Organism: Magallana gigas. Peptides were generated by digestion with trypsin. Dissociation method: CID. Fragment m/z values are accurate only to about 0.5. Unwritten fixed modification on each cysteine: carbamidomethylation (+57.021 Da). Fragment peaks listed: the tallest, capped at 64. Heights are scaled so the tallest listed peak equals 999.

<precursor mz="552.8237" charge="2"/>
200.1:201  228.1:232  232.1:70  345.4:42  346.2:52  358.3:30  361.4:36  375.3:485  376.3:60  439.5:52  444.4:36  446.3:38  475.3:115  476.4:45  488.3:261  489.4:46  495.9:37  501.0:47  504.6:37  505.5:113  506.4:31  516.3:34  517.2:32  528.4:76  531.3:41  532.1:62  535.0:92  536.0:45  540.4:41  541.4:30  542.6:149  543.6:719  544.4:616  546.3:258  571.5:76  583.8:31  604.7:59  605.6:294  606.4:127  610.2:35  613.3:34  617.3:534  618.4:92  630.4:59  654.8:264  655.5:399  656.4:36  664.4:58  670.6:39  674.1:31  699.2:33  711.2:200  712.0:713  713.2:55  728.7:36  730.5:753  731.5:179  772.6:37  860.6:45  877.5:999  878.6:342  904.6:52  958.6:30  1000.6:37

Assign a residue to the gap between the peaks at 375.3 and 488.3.
The step is 113.0; leucine or isoleucine (L/I) has residue mass 113.1 and matches it.

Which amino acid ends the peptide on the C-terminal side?
K, lysine.

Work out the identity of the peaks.
361.4 -> y3+ +TIK | 475.3 -> y4+ +N | 546.3 -> y5+ +A | 617.3 -> y6+ +A | 730.5 -> y7+ +L | 877.5 -> y8+ +F | 495.9 -> y9++ +L | 228.1 -> b2+ +NL | 375.3 -> b3+ +F | 488.3 -> b4+ +L | 630.4 -> b6+ +AA | 958.6 -> b9+ +NTI | 860.6 -> y8-NH3+ | 358.3 -> b3-NH3+ | 613.3 -> b6-NH3+ | 200.1 -> a2+ | 531.3 -> a5+ | 543.6 -> precursor-H2O++ | 376.3 -> b3+ 13C | 476.4 -> y4+ 13C | 489.4 -> b4+ 13C | 618.4 -> y6+ 13C | 731.5 -> y7+ 13C | 878.6 -> y8+ 13C

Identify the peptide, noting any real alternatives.
NLFLAANTIK, very high

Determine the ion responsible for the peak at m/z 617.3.
You are looking at y6+ at m/z 617.3, which corresponds to the last 6 residues (AANTIK), charge 1+.

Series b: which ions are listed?
b2, b3, b4, b6 and b9.

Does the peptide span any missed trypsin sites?
The peptide contains none.